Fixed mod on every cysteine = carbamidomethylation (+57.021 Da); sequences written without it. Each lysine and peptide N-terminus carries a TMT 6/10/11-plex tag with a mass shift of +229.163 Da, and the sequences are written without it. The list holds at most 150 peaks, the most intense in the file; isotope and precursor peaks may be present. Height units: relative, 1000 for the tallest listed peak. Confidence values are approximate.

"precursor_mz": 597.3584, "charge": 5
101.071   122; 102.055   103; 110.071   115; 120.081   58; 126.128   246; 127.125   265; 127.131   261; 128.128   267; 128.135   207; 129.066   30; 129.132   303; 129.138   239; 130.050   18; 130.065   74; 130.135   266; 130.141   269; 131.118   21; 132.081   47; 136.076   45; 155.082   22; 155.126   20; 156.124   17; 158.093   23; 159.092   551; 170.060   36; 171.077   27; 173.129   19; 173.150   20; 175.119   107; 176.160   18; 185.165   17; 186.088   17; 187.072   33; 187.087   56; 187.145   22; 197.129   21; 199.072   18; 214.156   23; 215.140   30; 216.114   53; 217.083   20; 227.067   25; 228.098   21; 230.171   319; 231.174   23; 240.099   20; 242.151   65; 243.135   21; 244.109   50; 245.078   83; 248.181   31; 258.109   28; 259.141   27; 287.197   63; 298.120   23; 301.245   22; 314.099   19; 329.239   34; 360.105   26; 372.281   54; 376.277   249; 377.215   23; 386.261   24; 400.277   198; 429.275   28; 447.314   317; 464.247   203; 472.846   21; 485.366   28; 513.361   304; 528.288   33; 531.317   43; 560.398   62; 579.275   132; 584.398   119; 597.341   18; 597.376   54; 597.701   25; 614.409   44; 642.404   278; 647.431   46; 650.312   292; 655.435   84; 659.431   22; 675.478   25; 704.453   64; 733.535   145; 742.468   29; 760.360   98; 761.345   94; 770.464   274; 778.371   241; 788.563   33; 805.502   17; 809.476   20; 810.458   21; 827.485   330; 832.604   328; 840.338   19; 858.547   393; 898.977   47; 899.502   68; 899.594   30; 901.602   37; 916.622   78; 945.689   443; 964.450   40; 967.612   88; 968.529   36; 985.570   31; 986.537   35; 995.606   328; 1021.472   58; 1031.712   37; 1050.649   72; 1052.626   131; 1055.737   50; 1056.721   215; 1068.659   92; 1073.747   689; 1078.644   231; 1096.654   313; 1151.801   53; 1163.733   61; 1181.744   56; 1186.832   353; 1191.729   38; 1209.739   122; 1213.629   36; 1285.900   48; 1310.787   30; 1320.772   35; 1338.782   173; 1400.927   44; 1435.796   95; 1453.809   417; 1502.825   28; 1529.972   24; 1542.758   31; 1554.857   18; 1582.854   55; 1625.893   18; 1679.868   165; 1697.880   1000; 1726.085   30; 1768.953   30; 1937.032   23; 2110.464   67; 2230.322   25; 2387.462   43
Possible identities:
1) VGKDHTLEDEDVIQIVKK | almost certain
Modified residues: only the fixed ones
Monoisotopic mass: 2981.7573 Da
Error: -0.6 ppm
Explained intensity: 60%
Backbone bonds with an ion: 16 of 17
From protein: Developmentally-regulated GTP-binding protein 1 (DRG1, Q9Y295)
Position in protein: 350-367
Species: Homo sapiens
Measured neutral mass: 2981.756 Da
Assignments: Q immonium (101.071), E immonium (102.055), H immonium (110.071), tag reporter (126.128), tag reporter (127.125), tag reporter (127.131), tag reporter (128.128), tag reporter (128.135), tag reporter (129.132), tag reporter (129.138), tag reporter (130.135), tag reporter (130.141), int(TL-CO) (187.145), int(TL-H2O) (197.129), int(IQ-CO) (214.156), int(TL) (215.140), int(ED-CO) (217.083), int(ED-H2O) (227.067), tag ion (230.171), tag ion M+1 (231.174), int(IQ) (242.151), int(LE) (243.135), int(ED) (245.078), a1 (301.245), b1 (329.239), int(DED) (360.105), y1 (376.277), b2 (386.261), b10³⁺ (528.288), y2 (733.535), y3 (832.604), b4 (858.547), b12²⁺ (898.977), y4 (945.689), a5 (967.612), b5 (995.606), y5-NH3 (1056.721), a6 (1068.659), y5 (1073.747), b6-H2O (1078.644), b6 (1096.654), a7 (1181.744), y6 (1186.832), b7-H2O (1191.729), b7 (1209.739), y7 (1285.900), a8 (1310.787), b8-H2O (1320.772), b8 (1338.782), y8 (1400.927), b9-H2O (1435.796), b9 (1453.809), y9 (1529.972), a10 (1554.857), b10 (1582.854), b11-H2O (1679.868), b11 (1697.880)

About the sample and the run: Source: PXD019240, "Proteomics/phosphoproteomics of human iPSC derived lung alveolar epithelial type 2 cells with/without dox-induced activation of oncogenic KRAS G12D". Organism(s): Homo sapiens. Sample details: strain: iPSC line with NKX2-1 GFP and SFTPC tdTomato reporters; material: iPSC-derived alveolar epithelial type 2 cells; genotype: doxycycline-inducible KRAS G12D in AAVS1; extract: whole proteome; tmt mix: doxycycline vs vehicle. Proteolysis: trypsin. Instrument: Q Exactive HF-X. Fragment m/z values are singly charged equivalents where a charge could be assigned, and as recorded otherwise.